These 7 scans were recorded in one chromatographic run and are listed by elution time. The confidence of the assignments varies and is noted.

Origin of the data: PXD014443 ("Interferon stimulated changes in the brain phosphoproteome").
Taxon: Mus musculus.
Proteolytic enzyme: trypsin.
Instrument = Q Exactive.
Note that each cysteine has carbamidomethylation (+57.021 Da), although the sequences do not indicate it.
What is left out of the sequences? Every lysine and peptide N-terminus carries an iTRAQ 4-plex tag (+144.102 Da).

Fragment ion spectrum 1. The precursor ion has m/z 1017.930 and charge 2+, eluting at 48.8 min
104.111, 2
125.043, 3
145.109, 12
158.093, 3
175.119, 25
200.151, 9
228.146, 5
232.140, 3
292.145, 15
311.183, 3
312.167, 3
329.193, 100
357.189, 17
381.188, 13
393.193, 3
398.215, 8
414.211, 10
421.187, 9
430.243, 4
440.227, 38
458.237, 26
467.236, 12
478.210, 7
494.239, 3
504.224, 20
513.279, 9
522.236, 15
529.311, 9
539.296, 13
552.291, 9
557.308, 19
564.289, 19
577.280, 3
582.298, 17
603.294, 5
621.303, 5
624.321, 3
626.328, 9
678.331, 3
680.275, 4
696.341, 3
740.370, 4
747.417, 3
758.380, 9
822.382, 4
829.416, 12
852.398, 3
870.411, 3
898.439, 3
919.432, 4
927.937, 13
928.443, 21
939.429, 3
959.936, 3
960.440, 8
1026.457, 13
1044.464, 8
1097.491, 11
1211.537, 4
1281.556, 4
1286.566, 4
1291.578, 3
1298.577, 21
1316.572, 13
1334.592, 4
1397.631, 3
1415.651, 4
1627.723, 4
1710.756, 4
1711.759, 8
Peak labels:
175.119  y1
232.140  y2
329.193  y3
680.275  y6
292.145  b1
421.187  b2
522.236  b3
621.303  b4
822.382  b6
158.093  y1-NH3
311.183  y3-H2O
312.167  y3-NH3
398.215  y4-H3PO4
582.298  y6-H3PO4
696.341  y7-H3PO4
870.411  y9-H3PO4
1044.464  y11-H3PO4
1316.572  y14-H3PO4
1415.651  y15-H3PO4
357.189  b2-CH4SO
458.237  b3-CH4SO
504.224  b3-H2O
557.308  b4-CH4SO
603.294  b4-H2O
758.380  b6-CH4SO
829.416  b7-CH4SO
393.193  a2
494.239  a3
145.109  intact tag
Rank 1: M[Oxidation]ETVSNASSSSNPSS[Phospho]PGR
Match confidence: 98%
Bonds covered: 9 of 17
From protein: Sister chromatid cohesion protein PDS5 homolog B (Pds5b, Q4VA53)
Order not shown by the fragments: S5-N6, A7-N12, P13-S15

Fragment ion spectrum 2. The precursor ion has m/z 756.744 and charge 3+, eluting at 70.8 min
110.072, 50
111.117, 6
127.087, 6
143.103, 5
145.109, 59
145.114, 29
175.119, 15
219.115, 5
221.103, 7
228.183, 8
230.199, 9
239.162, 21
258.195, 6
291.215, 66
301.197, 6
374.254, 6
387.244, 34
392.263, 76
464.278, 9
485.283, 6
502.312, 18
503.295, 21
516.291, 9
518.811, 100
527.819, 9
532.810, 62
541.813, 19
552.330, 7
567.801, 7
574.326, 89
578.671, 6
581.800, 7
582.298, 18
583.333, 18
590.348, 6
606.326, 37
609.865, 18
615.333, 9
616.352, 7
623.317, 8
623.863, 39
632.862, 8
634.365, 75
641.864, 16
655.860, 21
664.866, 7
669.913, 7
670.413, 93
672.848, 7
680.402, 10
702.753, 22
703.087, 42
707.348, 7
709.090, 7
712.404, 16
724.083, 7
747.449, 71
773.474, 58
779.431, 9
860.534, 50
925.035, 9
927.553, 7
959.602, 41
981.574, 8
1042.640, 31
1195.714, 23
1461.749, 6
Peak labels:
291.215  y1
392.263  y2
634.365  y4
747.449  y5
860.534  y6
959.602  y7
258.195  b1
581.800  b8 2+
374.254  y2-H2O
502.312  y3-H2O
503.295  y3-NH3
616.352  y4-H2O
1042.640  y8-CH4SO
773.474  b5-H3PO4
387.244  b5-H3PO4 2+
927.553  b7-H3PO4
464.278  b7-H3PO4 2+
532.810  b8-H3PO4 2+
606.326  b9-H3PO4 2+
655.860  b10-H3PO4 2+
712.404  b11-H3PO4 2+
230.199  a1
724.083  p-H3PO4 3+
110.072  immonium H
145.109  intact tag
Rank 1: ISSKS[Phospho]PGHM[Oxidation]VILNQTK
Match confidence: 40%
Next best: IS[Phospho]SKSPGHM[Oxidation]VILNQTK (prob. 30%); ISS[Phospho]KSPGHM[Oxidation]VILNQTK (prob. 25%)
From protein: SAFB-like transcription modulator (Sltm, Q8CH25)

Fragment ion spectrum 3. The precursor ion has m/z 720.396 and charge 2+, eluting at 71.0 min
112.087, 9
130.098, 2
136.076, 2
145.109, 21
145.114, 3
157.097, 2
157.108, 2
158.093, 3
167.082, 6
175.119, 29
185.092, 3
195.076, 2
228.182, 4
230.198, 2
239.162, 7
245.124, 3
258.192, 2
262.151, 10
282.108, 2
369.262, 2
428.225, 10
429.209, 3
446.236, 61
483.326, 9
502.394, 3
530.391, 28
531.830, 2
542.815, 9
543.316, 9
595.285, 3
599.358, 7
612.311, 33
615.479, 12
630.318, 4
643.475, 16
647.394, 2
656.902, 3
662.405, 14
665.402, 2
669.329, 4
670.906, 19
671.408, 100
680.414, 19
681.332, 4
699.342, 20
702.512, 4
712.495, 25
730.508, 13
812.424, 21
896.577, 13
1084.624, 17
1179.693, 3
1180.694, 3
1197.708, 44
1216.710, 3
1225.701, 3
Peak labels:
175.119  y1
262.151  y2
446.236  y4
258.192  b1
530.391  b2
643.475  b3
730.508  b4
157.108  y1-H2O
158.093  y1-NH3
245.124  y2-NH3
428.225  y4-H2O
429.209  y4-NH3
612.311  y6-H3PO4
699.342  y7-H3PO4
812.424  y8-H3PO4
1084.624  y9-H3PO4
542.815  y9-H3PO4 2+
712.495  b4-H2O
896.577  b6-H3PO4
230.198  a1
502.394  a2
615.479  a3
702.512  a4
671.408  p-H3PO4 2+
157.097  int SP-CO
167.082  int SP-H2O
185.092  int SP
112.087  immonium R-NH3
145.109  intact tag
543.316  y9-H3PO4 2+ isotope
Rank 1: LKLSPS[Phospho]PSSR
Match confidence: 99%
Bonds covered: 7 of 9
Order not shown by the fragments: P5-S6, P7-S8

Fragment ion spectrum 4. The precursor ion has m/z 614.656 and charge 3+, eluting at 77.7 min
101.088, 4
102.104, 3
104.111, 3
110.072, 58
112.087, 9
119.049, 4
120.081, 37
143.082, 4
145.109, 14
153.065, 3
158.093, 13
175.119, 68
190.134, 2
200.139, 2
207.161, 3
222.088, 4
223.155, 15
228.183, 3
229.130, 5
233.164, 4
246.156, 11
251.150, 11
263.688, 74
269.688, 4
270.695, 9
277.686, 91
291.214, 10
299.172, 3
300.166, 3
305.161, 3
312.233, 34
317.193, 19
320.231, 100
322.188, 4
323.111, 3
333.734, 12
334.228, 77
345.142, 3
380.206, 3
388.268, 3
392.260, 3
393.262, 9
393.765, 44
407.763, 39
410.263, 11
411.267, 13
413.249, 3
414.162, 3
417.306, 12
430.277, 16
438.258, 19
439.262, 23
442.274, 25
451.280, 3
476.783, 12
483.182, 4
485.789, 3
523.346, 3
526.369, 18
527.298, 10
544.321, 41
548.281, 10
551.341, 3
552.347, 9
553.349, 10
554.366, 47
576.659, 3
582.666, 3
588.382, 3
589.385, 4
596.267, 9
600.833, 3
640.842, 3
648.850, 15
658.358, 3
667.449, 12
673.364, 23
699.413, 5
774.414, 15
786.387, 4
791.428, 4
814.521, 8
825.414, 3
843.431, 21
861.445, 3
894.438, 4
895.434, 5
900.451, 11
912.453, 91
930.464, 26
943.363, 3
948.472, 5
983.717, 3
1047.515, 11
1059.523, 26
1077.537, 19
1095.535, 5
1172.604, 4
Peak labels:
175.119  y1
246.156  y2
317.193  y3
430.277  y4
544.321  y5
673.364  y6
774.414  y7
861.445  y8
417.306  b1
554.366  b2
277.686  b2 2+
667.449  b3
334.228  b3 2+
814.521  b4
407.763  b4 2+
158.093  y1-NH3
229.130  y2-NH3
300.166  y3-NH3
413.249  y4-NH3
527.298  y5-NH3
843.431  y8-H2O
930.464  y9-H3PO4
1077.537  y10-H3PO4
442.274  b5-H3PO4 2+
485.789  b6-H3PO4 2+
600.833  b8-H3PO4 2+
825.414  b12-H2O 2+
526.369  a2
143.082  int AA
223.155  int HL-CO
251.150  int HL
299.172  int NLA
345.142  int TEN
110.072  immonium H
112.087  immonium R-NH3
120.081  immonium F
145.109  intact tag
Rank 1: KHLFS[Phospho]STENLAAR
Match confidence: 55%
Next best: KHLFSS[Phospho]TENLAAR (prob. 40%)
From protein: Rab11 family-interacting protein 1 (Rab11fip1, Q9D620)

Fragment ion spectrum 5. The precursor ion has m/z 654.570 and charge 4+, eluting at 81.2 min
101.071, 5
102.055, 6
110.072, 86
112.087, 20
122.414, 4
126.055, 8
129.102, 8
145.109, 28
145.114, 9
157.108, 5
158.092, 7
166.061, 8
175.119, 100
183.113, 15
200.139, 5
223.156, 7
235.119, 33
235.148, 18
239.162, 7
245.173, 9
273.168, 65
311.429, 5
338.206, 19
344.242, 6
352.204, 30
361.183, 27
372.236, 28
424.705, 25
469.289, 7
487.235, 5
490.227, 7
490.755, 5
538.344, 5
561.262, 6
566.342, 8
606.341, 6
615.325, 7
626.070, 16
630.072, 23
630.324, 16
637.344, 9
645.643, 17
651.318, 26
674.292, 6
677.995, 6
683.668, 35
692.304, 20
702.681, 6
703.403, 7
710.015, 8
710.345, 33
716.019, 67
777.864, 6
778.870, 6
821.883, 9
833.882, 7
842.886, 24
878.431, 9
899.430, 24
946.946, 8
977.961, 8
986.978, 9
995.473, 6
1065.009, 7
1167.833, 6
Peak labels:
175.119  y1
361.183  y3
490.227  y4
561.262  y5
692.304  y6
424.705  y7 2+
273.168  b1
372.236  b2
469.289  b3
566.342  b4
703.403  b5
352.204  b5 2+
157.108  y1-H2O
158.092  y1-NH3
674.292  y6-H2O
245.173  a1
344.242  a2
538.344  a4
630.072  p-H3PO4 4+
235.119  int PH
101.071  immonium Q
102.055  immonium E
110.072  immonium H
112.087  immonium R-NH3
145.109  intact tag
630.324  p-H3PO4 4+ isotope
Rank 1: QVPPHIELSRS[Phospho]PSDRMAEGER
Match confidence: 55%
Next best: QVPPHIELS[Phospho]RSPSDRMAEGER (prob. 25%); QVPPHIELSRSPS[Phospho]DRMAEGER (prob. 15%)
From protein: PALM2-AKAP2 fusion protein (Pakap, O54931)

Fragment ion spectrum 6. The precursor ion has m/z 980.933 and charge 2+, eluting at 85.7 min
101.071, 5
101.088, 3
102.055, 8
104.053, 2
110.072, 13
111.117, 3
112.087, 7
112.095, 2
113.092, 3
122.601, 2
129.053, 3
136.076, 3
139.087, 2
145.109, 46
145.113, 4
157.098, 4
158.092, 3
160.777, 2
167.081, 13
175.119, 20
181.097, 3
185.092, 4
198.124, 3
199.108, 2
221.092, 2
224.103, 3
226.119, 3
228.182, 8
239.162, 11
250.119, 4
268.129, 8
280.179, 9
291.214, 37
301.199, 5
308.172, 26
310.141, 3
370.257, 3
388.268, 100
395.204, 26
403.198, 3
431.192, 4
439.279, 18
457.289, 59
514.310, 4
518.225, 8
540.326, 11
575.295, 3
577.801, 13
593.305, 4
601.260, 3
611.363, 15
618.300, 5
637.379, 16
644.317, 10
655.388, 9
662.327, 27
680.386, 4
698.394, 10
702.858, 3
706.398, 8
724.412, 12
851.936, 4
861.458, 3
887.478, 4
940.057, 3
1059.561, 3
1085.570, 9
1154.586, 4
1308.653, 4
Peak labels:
291.214  y1
388.268  y2
308.172  b1
395.204  b2
593.305  b4
370.257  y2-H2O
457.289  y3-H3PO4
655.388  y5-H3PO4
575.295  b4-H2O
662.327  b5-H3PO4
280.179  a1
157.098  int SP-CO
167.081  int SP-H2O
181.097  int PT-H2O
185.092  int SP
199.108  int PT
136.076  immonium Y
145.109  intact tag
Rank 1: YSPTS[Phospho]PTYSPTS[Phospho]PK
Match confidence: 70%
Next best: YSPTSPTYS[Phospho]PTS[Phospho]PK (prob. 20%)
From protein: DNA-directed RNA polymerase II subunit RPB1 (Polr2a, P08775)

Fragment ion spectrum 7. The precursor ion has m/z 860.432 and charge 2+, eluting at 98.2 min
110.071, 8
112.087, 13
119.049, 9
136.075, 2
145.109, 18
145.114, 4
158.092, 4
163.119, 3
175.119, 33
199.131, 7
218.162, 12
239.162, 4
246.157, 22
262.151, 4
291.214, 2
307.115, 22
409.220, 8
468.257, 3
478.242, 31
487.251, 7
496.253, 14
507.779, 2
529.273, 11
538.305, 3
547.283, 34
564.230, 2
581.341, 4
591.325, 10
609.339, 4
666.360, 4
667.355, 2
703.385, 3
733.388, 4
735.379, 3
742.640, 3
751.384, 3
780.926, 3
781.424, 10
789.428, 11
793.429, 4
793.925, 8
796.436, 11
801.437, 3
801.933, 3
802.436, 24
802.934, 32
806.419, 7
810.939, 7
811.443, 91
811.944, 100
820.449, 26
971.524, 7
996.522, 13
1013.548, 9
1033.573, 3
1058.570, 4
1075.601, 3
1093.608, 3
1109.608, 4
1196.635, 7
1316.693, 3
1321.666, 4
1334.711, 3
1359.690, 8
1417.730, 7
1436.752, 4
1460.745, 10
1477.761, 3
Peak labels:
175.119  y1
262.151  y2
547.283  y5
703.385  y6
246.157  b1
409.220  b2
496.253  b3
609.339  b4
666.360  b5
158.092  y1-NH3
529.273  y5-H2O
1013.548  y10-H3PO4
478.242  b3-H2O
591.325  b4-H2O
735.379  b6-H3PO4
806.419  b7-H3PO4
1075.601  b9-H3PO4
538.305  b9-H3PO4 2+
218.162  a1
468.257  a3
581.341  a4
811.443  p-H3PO4 2+
112.087  immonium R-NH3
136.075  immonium Y
145.109  intact tag
811.944  p-H3PO4 2+ isotope
Rank 1: TYSLGS[Phospho]ALRPSTSR
Match confidence: 98%
Bonds covered: 9 of 13
From protein: Vimentin (Vim, P20152)
Order not shown by the fragments: S6-L8, P10-T12